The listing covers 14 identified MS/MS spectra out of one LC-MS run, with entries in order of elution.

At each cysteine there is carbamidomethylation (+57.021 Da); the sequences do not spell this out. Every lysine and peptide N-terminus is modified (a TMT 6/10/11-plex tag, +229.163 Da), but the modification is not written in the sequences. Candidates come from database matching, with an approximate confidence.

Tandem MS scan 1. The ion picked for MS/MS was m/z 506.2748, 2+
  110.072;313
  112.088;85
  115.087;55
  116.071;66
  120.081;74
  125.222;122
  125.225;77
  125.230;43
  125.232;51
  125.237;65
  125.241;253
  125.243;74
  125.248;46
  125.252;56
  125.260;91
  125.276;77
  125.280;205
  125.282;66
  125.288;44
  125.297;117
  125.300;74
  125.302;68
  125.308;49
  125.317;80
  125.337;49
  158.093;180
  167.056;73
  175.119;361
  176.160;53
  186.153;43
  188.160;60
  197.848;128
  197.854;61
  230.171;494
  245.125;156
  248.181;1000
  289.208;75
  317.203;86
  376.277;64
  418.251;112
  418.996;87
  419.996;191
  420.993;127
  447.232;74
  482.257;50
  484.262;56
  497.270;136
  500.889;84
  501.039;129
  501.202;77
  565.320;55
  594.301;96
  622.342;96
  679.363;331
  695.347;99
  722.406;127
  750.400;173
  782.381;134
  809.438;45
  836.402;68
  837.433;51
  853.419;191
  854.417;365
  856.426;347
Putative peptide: STFGGASR [0.99]
Annotation:
- 112.088: imm R-17
- 120.081: imm F
- 158.093: y1-17
- 175.119: y1
- 230.171: intact tag
- 245.125: y2-17
- 289.208: a1
- 317.203: b1
- 418.251: b2
- 447.232: y5
- 497.270: precursor-18(2+)
- 565.320: b3
- 594.301: y6
- 622.342: b4
- 679.363: b5
- 695.347: y7
- 722.406: a6
- 750.400: b6
- 809.438: a7
- 837.433: b7

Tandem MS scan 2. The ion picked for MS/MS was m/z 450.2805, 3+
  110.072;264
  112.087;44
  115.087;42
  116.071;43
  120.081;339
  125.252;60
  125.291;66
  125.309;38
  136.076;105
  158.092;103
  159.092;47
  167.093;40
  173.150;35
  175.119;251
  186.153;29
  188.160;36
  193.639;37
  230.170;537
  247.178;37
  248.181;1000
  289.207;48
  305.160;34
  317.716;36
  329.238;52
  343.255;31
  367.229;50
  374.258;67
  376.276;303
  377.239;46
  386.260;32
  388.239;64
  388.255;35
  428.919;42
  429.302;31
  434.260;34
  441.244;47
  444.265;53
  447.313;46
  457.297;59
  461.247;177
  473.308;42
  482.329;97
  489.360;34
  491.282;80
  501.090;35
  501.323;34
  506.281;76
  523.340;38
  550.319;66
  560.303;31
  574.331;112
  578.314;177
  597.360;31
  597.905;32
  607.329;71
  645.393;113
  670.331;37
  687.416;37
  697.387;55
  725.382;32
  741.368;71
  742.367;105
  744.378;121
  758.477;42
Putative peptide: RLYLIGQTR [0.99]
Annotation:
- 112.087: imm R-17
- 136.076: imm Y
- 158.092: y1-17
- 175.119: y1
- 193.639: b1(2+)
- 230.170: intact tag
- 388.255: b4(2+)
- 461.247: y4
- 473.308: b6(2+)
- 482.329: b2-17
- 574.331: y5
- 645.393: b3-17
- 687.416: y6
- 758.477: b4-17

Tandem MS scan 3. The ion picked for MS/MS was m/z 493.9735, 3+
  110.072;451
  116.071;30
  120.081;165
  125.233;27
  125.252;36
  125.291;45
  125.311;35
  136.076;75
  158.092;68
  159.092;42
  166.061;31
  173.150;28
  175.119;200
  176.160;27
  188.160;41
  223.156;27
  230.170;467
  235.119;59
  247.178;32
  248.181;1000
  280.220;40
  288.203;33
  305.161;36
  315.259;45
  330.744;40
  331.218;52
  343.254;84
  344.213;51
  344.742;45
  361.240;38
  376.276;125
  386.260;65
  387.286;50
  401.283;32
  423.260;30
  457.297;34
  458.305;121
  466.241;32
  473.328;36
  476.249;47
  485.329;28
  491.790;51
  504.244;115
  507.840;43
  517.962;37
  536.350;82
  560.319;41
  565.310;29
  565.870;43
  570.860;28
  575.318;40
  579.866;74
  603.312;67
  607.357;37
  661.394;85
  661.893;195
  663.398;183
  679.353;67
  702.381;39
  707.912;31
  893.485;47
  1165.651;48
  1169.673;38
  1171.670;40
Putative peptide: KTINVGSFR [0.99]
Annotation:
- 120.081: imm F
- 158.092: y1-17
- 175.119: y1
- 230.170: intact tag
- 305.161: y2-17
- 344.742: b2(2+)
- 401.283: b3(2+)
- 458.305: b4(2+)
- 466.241: y4
- 507.840: b5(2+)
- 536.350: b6(2+)
- 565.310: y5
- 570.860: b7-18(2+)
- 579.866: b7(2+)
- 679.353: y6
- 893.485: y8

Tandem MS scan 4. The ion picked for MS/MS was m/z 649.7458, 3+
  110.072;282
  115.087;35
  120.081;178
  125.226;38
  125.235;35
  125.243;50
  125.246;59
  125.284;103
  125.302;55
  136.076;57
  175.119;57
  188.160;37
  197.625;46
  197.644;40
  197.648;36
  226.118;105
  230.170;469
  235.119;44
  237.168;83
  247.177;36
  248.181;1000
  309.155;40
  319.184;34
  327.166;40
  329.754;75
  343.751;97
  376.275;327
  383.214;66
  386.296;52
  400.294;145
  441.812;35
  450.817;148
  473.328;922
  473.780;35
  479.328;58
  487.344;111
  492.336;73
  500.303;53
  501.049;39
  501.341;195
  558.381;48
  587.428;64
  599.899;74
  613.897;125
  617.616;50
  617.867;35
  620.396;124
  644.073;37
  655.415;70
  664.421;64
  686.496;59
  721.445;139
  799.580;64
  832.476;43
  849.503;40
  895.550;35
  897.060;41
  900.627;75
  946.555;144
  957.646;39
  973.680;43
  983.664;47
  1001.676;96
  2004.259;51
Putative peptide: KVITTPQTFPK [0.99]
Annotation:
- 120.081: imm F
- 226.118: PQ internal
- 230.170: intact tag
- 237.168: y2(2+)
- 309.155: TPQ-18 internal
- 327.166: TPQ internal
- 343.751: b2(2+)
- 376.275: y1
- 400.294: b3(2+)
- 441.812: b4-18(2+)
- 450.817: b4(2+)
- 473.328: y2
- 473.780: y6(2+)
- 492.336: b5-18(2+)
- 501.341: b5(2+)
- 587.428: b1
- 613.897: b7(2+)
- 620.396: y3
- 644.073: precursor-17(3+)
- 655.415: b8-18(2+)
- 664.421: b8(2+)
- 686.496: b2
- 721.445: y4
- 799.580: b3
- 832.476: y5-17
- 849.503: y5
- 900.627: b4
- 946.555: y6
- 973.680: a5
- 983.664: b5-18
- 1001.676: b5

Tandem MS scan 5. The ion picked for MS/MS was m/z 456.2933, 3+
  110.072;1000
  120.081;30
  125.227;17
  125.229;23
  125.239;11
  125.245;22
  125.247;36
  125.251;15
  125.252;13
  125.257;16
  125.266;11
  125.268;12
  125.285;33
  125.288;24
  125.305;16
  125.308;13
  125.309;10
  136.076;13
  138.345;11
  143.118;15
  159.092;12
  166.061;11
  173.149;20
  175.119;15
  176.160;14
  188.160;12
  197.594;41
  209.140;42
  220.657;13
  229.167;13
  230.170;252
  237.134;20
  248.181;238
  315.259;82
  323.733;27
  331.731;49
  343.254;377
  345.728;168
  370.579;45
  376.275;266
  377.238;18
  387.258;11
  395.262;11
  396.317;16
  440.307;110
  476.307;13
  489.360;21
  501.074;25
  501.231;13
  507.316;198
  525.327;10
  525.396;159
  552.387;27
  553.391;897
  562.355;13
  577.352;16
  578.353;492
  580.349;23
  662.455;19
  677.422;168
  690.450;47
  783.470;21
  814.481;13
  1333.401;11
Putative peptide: IPLHVAMK [0.99]
Annotation:
- 110.072: imm H
- 209.140: HV-28 internal
- 230.170: intact tag
- 237.134: HV internal
- 315.259: a1
- 343.254: b1
- 345.728: b4(2+)
- 376.275: y1
- 395.262: b5(2+)
- 440.307: b2
- 507.316: y2
- 525.396: a3
- 553.391: b3
- 578.353: y3
- 662.455: a4
- 677.422: y4
- 690.450: b4
- 814.481: y5

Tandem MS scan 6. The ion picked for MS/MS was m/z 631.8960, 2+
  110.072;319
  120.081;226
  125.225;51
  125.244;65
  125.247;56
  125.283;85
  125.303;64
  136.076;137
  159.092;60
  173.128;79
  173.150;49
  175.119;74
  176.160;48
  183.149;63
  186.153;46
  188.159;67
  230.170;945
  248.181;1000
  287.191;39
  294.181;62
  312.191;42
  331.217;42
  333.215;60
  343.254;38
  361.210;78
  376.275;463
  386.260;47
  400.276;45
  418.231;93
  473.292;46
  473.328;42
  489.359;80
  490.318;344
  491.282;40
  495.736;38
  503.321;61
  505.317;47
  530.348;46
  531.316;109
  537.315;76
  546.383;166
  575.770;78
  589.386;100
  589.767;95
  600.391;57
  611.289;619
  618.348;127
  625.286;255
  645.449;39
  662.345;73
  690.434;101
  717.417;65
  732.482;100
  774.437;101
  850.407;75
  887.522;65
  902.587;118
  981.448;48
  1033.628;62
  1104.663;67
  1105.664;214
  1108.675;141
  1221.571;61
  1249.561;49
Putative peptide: MGLSVGIK [0.99]
Annotation:
- 230.170: intact tag
- 333.215: a1
- 361.210: b1
- 376.275: y1
- 418.231: b2
- 489.359: y2
- 503.321: a3
- 531.316: b3
- 546.383: y3
- 618.348: b4
- 645.449: y4
- 717.417: b5
- 732.482: y5
- 774.437: b6
- 887.522: b7
- 902.587: y7

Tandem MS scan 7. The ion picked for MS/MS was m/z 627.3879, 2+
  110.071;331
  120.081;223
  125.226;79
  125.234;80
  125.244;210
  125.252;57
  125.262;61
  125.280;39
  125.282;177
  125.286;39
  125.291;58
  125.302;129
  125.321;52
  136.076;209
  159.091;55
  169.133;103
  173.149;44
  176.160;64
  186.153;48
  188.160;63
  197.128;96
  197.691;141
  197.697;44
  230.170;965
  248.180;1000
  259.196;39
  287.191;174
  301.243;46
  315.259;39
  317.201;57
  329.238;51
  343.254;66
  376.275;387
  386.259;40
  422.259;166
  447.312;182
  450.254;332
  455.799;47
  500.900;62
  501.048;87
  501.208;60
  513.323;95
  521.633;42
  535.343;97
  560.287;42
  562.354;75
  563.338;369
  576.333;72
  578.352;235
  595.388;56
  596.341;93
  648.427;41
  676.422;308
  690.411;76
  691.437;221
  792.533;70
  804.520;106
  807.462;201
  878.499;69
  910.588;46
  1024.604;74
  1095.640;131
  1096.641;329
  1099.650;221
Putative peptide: GYILMAK [0.99]
Annotation:
- 136.076: imm Y
- 230.170: intact tag
- 259.196: a1
- 287.191: b1
- 376.275: y1
- 422.259: a2
- 447.312: y2
- 450.254: b2
- 535.343: a3
- 563.338: b3
- 578.352: y3
- 648.427: a4
- 676.422: b4
- 691.437: y4
- 804.520: y5
- 807.462: b5
- 878.499: b6

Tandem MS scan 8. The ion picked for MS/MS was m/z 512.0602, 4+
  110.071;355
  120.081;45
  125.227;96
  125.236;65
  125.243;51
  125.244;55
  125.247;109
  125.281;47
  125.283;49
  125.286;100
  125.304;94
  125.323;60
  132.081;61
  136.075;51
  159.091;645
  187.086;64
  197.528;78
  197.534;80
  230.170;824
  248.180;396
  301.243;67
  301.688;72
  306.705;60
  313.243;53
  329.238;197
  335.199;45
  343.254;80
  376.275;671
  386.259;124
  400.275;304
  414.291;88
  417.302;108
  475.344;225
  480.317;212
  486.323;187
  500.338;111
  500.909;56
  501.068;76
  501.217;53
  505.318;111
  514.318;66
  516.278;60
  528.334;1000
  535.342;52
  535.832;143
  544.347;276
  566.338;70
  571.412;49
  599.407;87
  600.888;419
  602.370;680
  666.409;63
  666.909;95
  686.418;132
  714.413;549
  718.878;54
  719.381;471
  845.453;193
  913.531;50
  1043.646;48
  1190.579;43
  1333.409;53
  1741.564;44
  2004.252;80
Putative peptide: VAQWMIQKPEK [0.99]
Annotation:
- 159.091: imm W
- 230.170: intact tag
- 301.243: a1
- 301.688: y3(2+)
- 329.238: b1
- 376.275: y1
- 400.275: b2
- 480.317: y4(2+)
- 486.323: QK internal
- 500.338: a3
- 505.318: y2
- 528.334: b3
- 535.342: y5-18(2+)
- 535.832: y5-17(2+)
- 544.347: y5(2+)
- 599.407: IQK internal
- 600.888: y6(2+)
- 602.370: y3
- 666.409: y7(2+)
- 666.909: y7(2+) iso1
- 686.418: a4
- 714.413: b4
- 845.453: b5

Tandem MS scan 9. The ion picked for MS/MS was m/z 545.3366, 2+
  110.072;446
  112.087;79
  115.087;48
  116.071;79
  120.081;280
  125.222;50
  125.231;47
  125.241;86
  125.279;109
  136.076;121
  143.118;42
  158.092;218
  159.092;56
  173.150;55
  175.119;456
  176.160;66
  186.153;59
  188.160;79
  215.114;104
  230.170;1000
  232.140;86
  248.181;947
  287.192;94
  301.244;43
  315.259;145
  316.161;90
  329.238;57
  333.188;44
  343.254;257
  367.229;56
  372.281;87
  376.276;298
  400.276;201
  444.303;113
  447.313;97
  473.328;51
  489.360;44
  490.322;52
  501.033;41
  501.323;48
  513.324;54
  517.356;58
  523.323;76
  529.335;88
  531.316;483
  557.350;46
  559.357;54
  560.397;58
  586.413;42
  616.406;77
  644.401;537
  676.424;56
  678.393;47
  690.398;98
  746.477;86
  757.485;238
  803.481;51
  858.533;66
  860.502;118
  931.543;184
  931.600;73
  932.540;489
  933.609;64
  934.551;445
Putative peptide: GLMLLTGR [0.99]
Annotation:
- 112.087: imm R-17
- 158.092: y1-17
- 175.119: y1
- 215.114: y2-17
- 230.170: intact tag
- 232.140: y2
- 287.192: b1
- 316.161: y3-17
- 333.188: y3
- 372.281: a2
- 400.276: b2
- 531.316: b3
- 559.357: y5
- 616.406: a4
- 644.401: b4
- 690.398: y6
- 757.485: b5
- 803.481: y7
- 858.533: b6

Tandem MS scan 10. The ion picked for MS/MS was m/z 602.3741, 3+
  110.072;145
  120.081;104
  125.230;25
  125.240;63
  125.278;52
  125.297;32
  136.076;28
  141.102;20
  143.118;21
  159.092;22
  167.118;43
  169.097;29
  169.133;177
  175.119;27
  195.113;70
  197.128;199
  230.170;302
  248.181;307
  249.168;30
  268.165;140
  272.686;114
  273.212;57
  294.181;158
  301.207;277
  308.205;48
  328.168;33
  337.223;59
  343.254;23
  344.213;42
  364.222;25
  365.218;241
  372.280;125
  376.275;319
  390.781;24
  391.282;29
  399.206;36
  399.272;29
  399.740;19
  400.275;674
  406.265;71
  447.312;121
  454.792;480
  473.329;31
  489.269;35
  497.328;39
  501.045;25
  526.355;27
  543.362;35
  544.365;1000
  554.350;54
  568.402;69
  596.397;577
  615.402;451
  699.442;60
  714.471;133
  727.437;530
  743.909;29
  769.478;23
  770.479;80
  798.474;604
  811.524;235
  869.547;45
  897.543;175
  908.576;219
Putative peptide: AVPVMAVPPVAPAK [0.99]
Annotation:
- 141.102: AP-28 internal
- 167.118: PP-28 internal
- 169.097: AP internal
- 169.133: VP-28 internal
- 195.113: PP internal
- 197.128: VP internal
- 230.170: intact tag
- 268.165: AVP internal
- 272.686: y3(2+)
- 273.212: a1
- 294.181: VPP internal
- 301.207: b1
- 308.205: y4(2+)
- 328.168: PVM internal
- 365.218: AVPP internal
- 372.280: a2
- 376.275: y1
- 399.206: PVMA internal
- 400.275: b2
- 406.265: y6(2+)
- 447.312: y2
- 454.792: y7(2+)
- 497.328: b3
- 526.355: y3-18
- 544.365: y3
- 568.402: a4
- 596.397: b4
- 615.402: y4
- 699.442: a5
- 714.471: y5
- 727.437: b5
- 770.479: a6
- 798.474: b6
- 811.524: y6
- 869.547: a7
- 897.543: b7
- 908.576: y7

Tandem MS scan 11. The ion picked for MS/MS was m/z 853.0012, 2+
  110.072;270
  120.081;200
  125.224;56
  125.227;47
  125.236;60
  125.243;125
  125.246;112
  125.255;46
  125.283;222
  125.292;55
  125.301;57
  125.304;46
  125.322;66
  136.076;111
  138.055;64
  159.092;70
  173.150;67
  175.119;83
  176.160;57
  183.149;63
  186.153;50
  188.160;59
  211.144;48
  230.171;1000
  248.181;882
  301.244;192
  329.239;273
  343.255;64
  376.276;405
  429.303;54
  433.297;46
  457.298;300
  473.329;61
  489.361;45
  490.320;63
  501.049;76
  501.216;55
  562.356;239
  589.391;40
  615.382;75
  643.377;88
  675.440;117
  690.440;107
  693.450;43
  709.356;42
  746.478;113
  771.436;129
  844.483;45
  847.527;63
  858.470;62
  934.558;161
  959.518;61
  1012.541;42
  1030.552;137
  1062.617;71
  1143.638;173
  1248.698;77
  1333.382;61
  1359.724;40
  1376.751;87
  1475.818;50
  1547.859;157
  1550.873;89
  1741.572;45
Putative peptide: VQWQSTALWK [0.90]
Annotation:
- 159.092: imm W
- 230.171: intact tag
- 301.244: a1
- 329.239: b1
- 376.276: y1
- 429.303: a2
- 457.298: b2
- 562.356: y2
- 615.382: a3
- 643.377: b3
- 675.440: y3
- 746.478: y4
- 771.436: b4
- 844.483: precursor-17(2+)
- 847.527: y5
- 858.470: b5
- 934.558: y6
- 959.518: b6
- 1012.541: b7-18
- 1030.552: b7
- 1062.617: y7
- 1143.638: b8
- 1248.698: y8
- 1359.724: y9-17
- 1376.751: y9

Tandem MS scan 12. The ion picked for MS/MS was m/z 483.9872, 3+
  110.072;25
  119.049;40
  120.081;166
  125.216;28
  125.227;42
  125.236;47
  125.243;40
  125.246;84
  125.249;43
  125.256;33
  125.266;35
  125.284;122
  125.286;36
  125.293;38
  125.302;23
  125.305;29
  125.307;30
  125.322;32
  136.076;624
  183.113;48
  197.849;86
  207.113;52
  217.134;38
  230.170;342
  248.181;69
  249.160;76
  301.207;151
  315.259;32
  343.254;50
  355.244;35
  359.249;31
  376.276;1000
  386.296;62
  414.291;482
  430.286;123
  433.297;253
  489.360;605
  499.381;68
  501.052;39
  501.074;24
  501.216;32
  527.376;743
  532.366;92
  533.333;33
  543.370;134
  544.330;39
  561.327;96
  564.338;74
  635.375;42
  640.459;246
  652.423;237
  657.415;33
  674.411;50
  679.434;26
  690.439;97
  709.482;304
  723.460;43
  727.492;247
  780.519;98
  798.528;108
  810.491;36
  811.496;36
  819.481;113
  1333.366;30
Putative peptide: ALLLSAYIK [0.99]
Annotation:
- 136.076: imm Y
- 230.170: intact tag
- 301.207: b1
- 359.249: y1-17
- 376.276: y1
- 386.296: a2
- 414.291: b2
- 489.360: y2
- 499.381: a3
- 527.376: b3
- 640.459: b4
- 652.423: y3
- 709.482: b5-18
- 723.460: y4
- 727.492: b5
- 780.519: b6-18
- 798.528: b6
- 810.491: y5
- 811.496: y5 iso1
Apparently also in the isolation window: ISMLPFGVK, charge 3, m/z 483.97; its peaks: b2 430.286, y3 532.366, b3 561.327, b4 674.411, y4 679.434

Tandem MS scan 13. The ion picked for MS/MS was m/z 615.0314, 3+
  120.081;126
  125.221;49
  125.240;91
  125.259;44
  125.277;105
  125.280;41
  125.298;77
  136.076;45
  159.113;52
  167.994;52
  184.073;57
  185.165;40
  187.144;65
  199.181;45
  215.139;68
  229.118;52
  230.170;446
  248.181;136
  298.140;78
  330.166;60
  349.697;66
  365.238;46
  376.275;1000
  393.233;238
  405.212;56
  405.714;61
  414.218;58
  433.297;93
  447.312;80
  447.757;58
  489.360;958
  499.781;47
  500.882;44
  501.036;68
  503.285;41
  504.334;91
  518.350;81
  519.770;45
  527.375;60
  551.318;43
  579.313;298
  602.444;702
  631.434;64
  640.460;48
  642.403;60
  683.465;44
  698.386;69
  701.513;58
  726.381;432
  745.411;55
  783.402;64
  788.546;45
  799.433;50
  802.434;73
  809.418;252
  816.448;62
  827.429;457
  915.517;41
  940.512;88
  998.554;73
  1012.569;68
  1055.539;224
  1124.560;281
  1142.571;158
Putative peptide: YWFTLDSVLLK [0.99]
Annotation:
- 120.081: imm F
- 136.076: imm Y
- 187.144: TL-28 internal
- 215.139: TL internal
- 229.118: LD internal
- 230.170: intact tag
- 330.166: TLD internal
- 365.238: a1
- 376.275: y1
- 393.233: b1
- 489.360: y2
- 551.318: a2
- 579.313: b2
- 602.444: y3
- 698.386: a3
- 701.513: y4
- 726.381: b3
- 788.546: y5
- 799.433: a4
- 809.418: b4-18
- 827.429: b4
- 940.512: b5
- 1055.539: b6
- 1124.560: b7-18
- 1142.571: b7

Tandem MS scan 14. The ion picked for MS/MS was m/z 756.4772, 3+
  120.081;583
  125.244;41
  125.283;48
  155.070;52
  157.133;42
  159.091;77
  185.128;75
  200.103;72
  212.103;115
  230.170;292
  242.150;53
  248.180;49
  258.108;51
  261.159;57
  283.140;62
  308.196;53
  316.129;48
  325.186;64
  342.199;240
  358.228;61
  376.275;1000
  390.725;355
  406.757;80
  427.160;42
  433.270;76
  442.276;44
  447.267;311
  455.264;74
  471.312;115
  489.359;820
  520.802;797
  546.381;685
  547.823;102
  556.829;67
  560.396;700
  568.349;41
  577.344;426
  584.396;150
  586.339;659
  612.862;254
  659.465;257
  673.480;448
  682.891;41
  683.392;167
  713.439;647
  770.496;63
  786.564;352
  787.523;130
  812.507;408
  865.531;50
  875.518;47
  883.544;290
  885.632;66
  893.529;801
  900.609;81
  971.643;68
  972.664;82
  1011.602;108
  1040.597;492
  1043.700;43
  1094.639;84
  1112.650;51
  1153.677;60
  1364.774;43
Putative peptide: AVGEPPLFLAASVLLALK [0.99]
Annotation:
- 120.081: imm F
- 157.133: LA-28 internal
- 185.128: LA internal
- 230.170: intact tag
- 261.159: LF internal
- 308.196: PPL internal
- 376.275: y1
- 455.264: PPLF internal
- 489.359: y2
- 560.396: y3
- 568.349: PPLFL internal
- 586.339: b4
- 673.480: y4
- 683.392: b5
- 786.564: y5
- 865.531: a7
- 875.518: b7-18
- 885.632: y6
- 893.529: b7
- 972.664: y7
- 1040.597: b8
- 1043.700: y8
- 1153.677: b9
- 1364.774: b12-18

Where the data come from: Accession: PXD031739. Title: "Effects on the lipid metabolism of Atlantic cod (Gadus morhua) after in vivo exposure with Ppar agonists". Sample origin: Gadus morhua. Recorded for this sample: material: liver. Enzyme: trypsin. The instrument was Q Exactive, and the fragmentation method was HCD.